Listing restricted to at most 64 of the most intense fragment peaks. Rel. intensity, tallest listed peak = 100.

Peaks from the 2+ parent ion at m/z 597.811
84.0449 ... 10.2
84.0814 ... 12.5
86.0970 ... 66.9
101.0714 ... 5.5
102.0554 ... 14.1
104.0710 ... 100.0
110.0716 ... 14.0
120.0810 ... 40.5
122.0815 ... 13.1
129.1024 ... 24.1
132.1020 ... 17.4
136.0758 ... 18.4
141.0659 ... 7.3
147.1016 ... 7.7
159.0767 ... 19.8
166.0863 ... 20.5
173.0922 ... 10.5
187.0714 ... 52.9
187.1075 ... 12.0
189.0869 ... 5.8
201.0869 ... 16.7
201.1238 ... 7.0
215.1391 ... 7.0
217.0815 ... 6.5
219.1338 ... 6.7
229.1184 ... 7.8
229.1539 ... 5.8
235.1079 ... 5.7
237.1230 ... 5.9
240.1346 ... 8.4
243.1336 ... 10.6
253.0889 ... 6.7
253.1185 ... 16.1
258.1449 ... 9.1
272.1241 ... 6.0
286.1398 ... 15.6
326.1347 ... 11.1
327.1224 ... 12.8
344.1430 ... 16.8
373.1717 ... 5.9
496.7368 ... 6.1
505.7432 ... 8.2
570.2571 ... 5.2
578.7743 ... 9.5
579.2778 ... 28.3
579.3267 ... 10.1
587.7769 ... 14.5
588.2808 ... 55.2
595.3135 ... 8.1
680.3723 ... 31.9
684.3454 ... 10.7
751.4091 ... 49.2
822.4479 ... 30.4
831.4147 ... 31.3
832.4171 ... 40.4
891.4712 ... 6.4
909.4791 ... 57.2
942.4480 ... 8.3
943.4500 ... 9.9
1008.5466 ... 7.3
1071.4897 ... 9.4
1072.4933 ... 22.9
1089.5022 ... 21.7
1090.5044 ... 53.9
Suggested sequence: GEVSAATGRFSL
Assignment confidence: 99%
Other contenders: -
Modified residues: none
Calculated monoisotopic mass: 1193.6041 Da
Protein: Cytochrome P450 7B1 (CYP7B1, O75881)
Location: 3-14
Species: Homo sapiens
Precursor neutral mass: 1193.607 Da
Fragment ions: 84.0449: immonium E-H2O; 86.0970: immonium L/I; 102.0554: immonium E; 120.0810: immonium F; 132.1020: y1; 159.0767: a2; 187.0714: b2; 201.1238: y2-H2O; 219.1338: y2; 258.1449: a3; 286.1398: b3; 373.1717: b4; 579.3267: y5; 680.3723: y6; 751.4091: y7; 822.4479: y8; 891.4712: y9-H2O; 909.4791: y9; 1008.5466: y10

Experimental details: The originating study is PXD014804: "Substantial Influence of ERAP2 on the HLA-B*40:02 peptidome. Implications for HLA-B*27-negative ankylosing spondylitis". The sample is from Homo sapiens. Recorded for this sample: strain: HMy2.C1R transfected with HLA-B*40:02; material: B lymphoblastoid cells; extract: HLA class I-bound peptides (W6/32 immunoaffinity, acid elution). The experiment did not involve protease digestion of the sample. Precursors were fragmented using HCD; instrument: Q Exactive.